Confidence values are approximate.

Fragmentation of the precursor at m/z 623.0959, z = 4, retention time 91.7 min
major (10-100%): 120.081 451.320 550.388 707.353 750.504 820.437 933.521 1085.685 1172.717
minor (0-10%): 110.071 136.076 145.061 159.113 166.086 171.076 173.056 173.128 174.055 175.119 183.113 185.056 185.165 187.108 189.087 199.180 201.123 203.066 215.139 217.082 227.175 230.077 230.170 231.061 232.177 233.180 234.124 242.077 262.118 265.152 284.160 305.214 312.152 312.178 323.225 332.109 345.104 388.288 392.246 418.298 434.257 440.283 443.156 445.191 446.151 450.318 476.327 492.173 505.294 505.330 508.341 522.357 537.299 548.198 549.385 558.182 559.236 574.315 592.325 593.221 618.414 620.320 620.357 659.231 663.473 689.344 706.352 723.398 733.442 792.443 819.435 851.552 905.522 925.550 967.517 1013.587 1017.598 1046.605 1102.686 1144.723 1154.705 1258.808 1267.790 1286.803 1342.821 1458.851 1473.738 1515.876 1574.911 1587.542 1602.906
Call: [TMTpro]-EASDIILTDDNFTSIVK[TMTpro] [confident, 99%]
Modified residues: a TMTpro tag on the N-terminus and a TMTpro tag on K17
Molecular formula: C98[13C]14H183N21[15N]4O37
Mass error: -0.5 ppm
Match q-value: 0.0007
Precursor neutral mass: 2488.354 Da
Order taken from the database: T8-F12
Peak identities: y1 (451.320), y2 (550.388), y3 (663.473), y4 (750.504), y5 (851.552), b1 (434.257), b2 (505.294), b3 (592.325), b4 (707.353), b5 (820.437), b6 (933.521), b7 (1046.605), b3-18 (574.315), b4-18 (689.344), b11-18 (1473.738), a5 (792.443), a6 (905.522), TS-18 internal (171.076), SI-28 internal (173.128), SI-18 internal (183.113), SD-18 internal (185.056), TS internal (189.087), II-28 internal (199.180), SI internal (201.123), SD internal (203.066), LT internal (215.139), TD internal (217.082), II internal (227.175), DN internal (230.077), DD internal (231.061), NF-28 internal (234.124), NF internal (262.118), TDD internal (332.109), DDN internal (345.104), LTDD internal (445.191), TDDN internal (446.151), DDNF internal (492.173), imm F (120.081), cleaved tag (305.214)

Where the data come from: Material from Rattus norvegicus was analysed. Experimental condition: material: hippocampus; time: young adult (8 weeks old at start); tmt mix: ethanol gavage and water gavage rats; fraction: 20. The sample was digested using trypsin. Spectra from Q Exactive HF.